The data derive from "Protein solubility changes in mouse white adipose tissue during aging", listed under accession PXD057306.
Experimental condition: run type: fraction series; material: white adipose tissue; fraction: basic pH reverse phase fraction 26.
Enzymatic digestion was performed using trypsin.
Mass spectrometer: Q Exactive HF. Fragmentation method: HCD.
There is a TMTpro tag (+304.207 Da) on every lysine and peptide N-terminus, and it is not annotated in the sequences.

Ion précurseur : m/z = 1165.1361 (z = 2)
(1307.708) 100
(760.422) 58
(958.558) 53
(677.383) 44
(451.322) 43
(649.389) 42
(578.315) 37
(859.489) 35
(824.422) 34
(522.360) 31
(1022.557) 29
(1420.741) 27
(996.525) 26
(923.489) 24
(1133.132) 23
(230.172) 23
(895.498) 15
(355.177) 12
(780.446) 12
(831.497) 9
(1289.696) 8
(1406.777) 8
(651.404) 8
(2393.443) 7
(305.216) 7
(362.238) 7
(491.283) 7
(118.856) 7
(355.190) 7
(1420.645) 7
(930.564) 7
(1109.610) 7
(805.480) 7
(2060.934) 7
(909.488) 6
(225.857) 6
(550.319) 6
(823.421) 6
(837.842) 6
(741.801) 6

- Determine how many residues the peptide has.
  16 residues.

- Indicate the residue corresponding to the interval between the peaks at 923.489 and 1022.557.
  Subtraction gives 99.068, which matches the residue mass of valine (V) (99.068).

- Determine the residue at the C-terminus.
  Lysine, written K.

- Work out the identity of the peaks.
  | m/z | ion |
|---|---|
| 305.216 | intact tag |
| 362.238 | b(1) |
| 451.322 | y(1) |
| 491.283 | b(2) |
| 522.360 | y(2) |
| 550.319 | a(3) |
| 578.315 | b(3) |
| 649.389 | a(4) |
| 651.404 | y(3) |
| 677.383 | b(4) |
| 760.422 | b(5)-CH4SO |
| 780.446 | y(4) |
| 824.422 | b(5) |
| 859.489 | b(6)-CH4SO |
| 895.498 | a(6) |
| 909.488 | y(5) |
| 923.489 | b(6) |
| 958.558 | b(7)-CH4SO |
| 996.525 | y(6) |
| 1022.557 | b(7) |
| 1109.610 | y(7) |
| 1133.132 | p-CH4SO++ |
| 1289.696 | y(9)-H2O |
| 1307.708 | y(9) |
| 1406.777 | y(10) |

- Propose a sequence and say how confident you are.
  1. GESVM[Oxidation]VVPTLSEEEAK (prob. 99%)

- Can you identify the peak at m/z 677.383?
  mz=677.383; ion=b(4); description=the first 4 residues (GESV), charge 1+